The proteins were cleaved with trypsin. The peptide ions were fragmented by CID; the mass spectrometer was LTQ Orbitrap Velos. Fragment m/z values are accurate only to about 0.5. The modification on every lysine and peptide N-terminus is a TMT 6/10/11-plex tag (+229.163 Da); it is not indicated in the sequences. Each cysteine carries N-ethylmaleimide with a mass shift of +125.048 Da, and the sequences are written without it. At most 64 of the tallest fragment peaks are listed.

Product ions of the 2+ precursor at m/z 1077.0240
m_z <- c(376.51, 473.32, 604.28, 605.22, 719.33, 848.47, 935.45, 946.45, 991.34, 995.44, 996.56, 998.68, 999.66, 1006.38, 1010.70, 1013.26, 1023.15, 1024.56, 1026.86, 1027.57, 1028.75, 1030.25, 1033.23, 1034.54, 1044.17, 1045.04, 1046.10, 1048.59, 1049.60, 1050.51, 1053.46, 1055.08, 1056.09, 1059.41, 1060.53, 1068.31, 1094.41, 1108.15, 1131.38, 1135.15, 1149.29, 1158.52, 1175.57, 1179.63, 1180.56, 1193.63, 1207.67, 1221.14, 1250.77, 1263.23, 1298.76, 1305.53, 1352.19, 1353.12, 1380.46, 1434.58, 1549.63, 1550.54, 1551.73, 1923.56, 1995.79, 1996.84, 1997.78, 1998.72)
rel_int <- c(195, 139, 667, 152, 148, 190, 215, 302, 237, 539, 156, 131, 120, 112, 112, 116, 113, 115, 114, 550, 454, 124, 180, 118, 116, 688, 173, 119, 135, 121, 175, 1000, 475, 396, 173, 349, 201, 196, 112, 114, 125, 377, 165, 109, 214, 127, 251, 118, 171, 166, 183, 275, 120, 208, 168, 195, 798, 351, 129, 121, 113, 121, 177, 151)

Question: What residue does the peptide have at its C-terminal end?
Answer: Residue: lysine (K).

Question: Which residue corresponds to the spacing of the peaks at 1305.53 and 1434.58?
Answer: A gap of 129.05 fits glutamate (E), residue mass 129.04.

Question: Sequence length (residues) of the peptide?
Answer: It has 13 residues.

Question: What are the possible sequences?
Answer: GSNTCELVFEDCK
Confidence: 99%
Close rivals: none in contention

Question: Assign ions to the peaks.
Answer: y2 (604.28), y3 (719.33), y4 (848.47), y5 (995.44), y6 (1094.41), y7 (1207.67), b6 (946.45), b7 (1059.41), b8 (1158.52), b9 (1305.53), b10 (1434.58), b11 (1549.63), precursor-H2O²⁺ (1068.31), y2+i (605.22), y5+i (996.56), b7+i (1060.53), b11+i (1550.54)

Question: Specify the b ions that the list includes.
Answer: b6, b7, b8, b9, b10 and b11.

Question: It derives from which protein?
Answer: Isovaleryl-CoA dehydrogenase, mitochondrial (Ivd, Q9JHI5), residues 248 to 260.

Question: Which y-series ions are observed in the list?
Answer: y2, y3, y4, y5, y6 and y7.